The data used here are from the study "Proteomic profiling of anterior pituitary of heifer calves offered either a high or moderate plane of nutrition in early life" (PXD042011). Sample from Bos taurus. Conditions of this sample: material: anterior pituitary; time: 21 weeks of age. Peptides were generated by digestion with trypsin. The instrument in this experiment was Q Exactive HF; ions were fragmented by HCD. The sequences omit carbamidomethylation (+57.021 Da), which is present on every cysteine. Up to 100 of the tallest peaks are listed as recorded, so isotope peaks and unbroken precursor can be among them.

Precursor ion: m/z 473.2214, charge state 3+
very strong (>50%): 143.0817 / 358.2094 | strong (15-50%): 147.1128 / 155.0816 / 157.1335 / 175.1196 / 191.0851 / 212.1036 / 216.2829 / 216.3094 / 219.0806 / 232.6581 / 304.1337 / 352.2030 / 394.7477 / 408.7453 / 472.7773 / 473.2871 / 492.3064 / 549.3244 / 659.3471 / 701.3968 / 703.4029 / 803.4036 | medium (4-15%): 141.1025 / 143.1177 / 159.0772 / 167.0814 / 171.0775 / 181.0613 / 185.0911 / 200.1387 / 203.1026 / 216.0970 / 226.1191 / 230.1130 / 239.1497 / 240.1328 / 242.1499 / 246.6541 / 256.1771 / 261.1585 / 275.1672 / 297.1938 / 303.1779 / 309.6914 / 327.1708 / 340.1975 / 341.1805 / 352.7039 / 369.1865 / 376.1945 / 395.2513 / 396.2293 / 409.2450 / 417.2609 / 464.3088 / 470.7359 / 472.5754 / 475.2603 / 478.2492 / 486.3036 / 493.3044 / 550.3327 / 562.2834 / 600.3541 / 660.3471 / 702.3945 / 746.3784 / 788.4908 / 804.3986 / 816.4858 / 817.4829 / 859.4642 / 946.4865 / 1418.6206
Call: SMTSAHGSPSVNSR
Probability correct: 99%
PTMs: none; Calculated monoisotopic mass: 1416.6416 Da; Backbone bonds with an ion: 8 of 13; Measured neutral mass: 1416.642 Da; Order taken from the database: S1-M2, T3-A5, P9-S10, N12-S13
Fragment matches: a2 at 191.0851, y8 at 803.4036, y6 at 659.3471, y1 at 175.1196, b2 at 219.0806, y7 at 746.3784, y6 isotope at 660.3471, y3 at 376.1945, y4 at 475.2603, y9^2 at 470.7359
Another precursor seems to contribute: VRVHGPGIQSGTTNKPNK (4+), giving y1 at 147.1128, b2 at 256.1771, y2 at 261.1585, y3 at 358.2094, y4 at 486.3036, b4 at 492.3064, b5 at 549.3244, y6 at 701.3968, b7 at 703.4029, b8 at 816.4858, y8 at 859.4642